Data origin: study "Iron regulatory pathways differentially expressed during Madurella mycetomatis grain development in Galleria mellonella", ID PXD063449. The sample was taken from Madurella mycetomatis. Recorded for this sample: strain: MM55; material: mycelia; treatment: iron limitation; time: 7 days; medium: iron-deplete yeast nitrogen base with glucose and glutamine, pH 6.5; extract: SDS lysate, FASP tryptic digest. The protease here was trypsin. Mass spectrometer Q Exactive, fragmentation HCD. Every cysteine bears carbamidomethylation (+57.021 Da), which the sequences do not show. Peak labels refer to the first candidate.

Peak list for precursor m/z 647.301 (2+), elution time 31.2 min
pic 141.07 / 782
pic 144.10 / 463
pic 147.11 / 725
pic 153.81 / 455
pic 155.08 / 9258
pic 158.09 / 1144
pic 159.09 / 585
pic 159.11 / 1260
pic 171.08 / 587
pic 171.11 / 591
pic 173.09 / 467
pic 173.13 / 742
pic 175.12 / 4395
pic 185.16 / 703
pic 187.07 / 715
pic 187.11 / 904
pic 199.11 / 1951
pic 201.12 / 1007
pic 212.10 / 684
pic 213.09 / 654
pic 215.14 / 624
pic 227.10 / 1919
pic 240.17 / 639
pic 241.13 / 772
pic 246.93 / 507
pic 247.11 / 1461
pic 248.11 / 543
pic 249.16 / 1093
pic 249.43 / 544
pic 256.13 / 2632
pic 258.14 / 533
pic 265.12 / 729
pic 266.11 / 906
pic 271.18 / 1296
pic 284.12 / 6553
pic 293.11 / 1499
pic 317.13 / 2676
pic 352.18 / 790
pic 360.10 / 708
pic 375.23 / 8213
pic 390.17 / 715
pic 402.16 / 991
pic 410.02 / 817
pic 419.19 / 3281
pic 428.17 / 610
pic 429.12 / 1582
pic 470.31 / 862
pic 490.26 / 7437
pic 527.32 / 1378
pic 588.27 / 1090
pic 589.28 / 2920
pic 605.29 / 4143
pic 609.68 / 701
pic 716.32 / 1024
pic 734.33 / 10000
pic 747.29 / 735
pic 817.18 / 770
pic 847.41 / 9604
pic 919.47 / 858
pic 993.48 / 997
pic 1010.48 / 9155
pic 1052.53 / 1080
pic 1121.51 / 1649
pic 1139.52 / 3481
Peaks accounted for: 175.12 (y1 +R) | 375.23 (y3 +SI) | 490.26 (y4 +D) | 605.29 (y5 +D) | 734.33 (y6 +E) | 847.41 (y7 +I) | 1010.48 (y8 +Y) | 1139.52 (y9 +E) | 155.08 (b2 +GP) | 284.12 (b3 +E) | 158.09 (y1-NH3) | 271.18 (y2-NH3) | 588.27 (y5-NH3) | 716.32 (y6-H2O) | 1121.51 (y9-H2O) | 266.11 (b3-H2O) | 256.13 (a3) | 173.13 (int SI-CO) | 199.11 (int PE-CO) | 201.12 (int SI) | 227.10 (int PE) | 265.12 (int EY-CO) | 293.11 (int EY) | 360.10 (int EDD) | 390.17 (int PEY)
Candidate sequences:
- GPEYIEDDSIR	99%
Intensity explained: 71%
Bonds covered: 8 of 10
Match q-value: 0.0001
Protein: Acetyl-CoA carboxylase (MMYC01_204157, A0A175W6D6)
Residues: 1311-1321
Precursor neutral mass: 1292.587 Da
Residues the ladder does not order: G1-P2, S9-I10